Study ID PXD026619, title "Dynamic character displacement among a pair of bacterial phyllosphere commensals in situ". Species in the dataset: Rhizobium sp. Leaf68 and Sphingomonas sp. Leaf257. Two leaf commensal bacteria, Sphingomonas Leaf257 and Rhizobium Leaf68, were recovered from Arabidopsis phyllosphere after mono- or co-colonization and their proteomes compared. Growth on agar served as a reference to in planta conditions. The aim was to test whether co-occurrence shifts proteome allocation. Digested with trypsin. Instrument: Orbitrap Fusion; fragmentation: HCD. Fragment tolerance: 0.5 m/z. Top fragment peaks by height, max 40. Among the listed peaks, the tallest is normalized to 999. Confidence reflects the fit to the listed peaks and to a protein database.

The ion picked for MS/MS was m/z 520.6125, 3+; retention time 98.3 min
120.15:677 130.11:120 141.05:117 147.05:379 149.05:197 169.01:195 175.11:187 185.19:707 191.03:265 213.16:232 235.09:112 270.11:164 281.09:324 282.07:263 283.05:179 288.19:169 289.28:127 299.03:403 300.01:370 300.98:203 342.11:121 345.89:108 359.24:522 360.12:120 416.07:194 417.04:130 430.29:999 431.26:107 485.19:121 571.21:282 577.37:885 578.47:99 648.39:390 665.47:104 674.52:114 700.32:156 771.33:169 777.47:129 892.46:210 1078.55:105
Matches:
  LVPATWDEAFAAIR (0.99)
Mods: none
Chemical formula: C73H110N18O20
Monoisotopic mass: 1558.8144 Da
Cleavages seen: 10 of 13
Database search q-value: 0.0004
Observed mass: 1558.816 Da
Peak annotations: 120.15 Imm-F, 175.11 y1, 185.19 a2, 213.16 b2, 270.11 y2-H2O, 288.19 y2, 359.24 y3, 360.12 y3 isotope, 430.29 y4, 431.26 y4 isotope, 577.37 y5, 578.47 y5 isotope, 648.39 y6, 665.47 y12-H2O++, 674.52 y12++, 777.47 y7, 892.46 y8, 1078.55 y9